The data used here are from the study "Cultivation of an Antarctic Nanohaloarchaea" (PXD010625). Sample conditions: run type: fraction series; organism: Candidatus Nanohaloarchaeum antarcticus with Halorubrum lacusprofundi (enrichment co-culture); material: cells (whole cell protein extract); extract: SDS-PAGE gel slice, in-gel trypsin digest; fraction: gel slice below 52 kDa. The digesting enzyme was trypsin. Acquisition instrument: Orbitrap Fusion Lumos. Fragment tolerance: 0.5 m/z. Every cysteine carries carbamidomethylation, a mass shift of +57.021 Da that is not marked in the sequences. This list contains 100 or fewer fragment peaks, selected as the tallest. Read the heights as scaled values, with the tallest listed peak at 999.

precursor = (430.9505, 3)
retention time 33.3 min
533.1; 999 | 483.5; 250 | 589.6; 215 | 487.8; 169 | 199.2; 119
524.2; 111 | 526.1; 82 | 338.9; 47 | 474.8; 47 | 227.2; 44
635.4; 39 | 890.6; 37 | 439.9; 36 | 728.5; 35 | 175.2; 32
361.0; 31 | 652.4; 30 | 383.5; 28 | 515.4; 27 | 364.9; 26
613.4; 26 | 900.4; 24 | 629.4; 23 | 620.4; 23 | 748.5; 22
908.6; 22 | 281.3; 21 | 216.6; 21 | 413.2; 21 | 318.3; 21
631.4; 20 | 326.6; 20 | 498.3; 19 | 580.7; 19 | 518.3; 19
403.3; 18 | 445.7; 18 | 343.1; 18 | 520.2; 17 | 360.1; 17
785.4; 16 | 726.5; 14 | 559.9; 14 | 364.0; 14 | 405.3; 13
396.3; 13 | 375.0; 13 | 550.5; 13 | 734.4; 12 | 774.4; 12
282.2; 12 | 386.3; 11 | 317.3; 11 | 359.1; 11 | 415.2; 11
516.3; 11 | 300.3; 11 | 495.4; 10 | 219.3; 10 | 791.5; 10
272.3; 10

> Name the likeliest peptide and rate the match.
LIVSLIHALRR
Reliability: firm

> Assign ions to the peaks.
y(1) at 175.2, a(2) at 199.2, b(2) at 227.2, y(6)++ at 383.5, b(4) at 413.2, y(7)++ at 439.9, y(8)++ at 483.5, y(4) at 515.4, y(4) iso1 at 516.3, y(9)-H2O++ at 524.2, y(9)++ at 533.1, y(10)++ at 589.6, y(5) at 652.4

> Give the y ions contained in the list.
y1, y4, y5, y6, y7, y8, y9 and y10.

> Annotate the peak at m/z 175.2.
Identity of m/z 175.2: y(1) - the last residue (R), charge 1+.

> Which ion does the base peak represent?
m/z: 533.1 | Ion: y(9)++ | Description: the last 9 residues (VSLIHALRR), charge 2+

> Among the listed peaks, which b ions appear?
b2 and b4.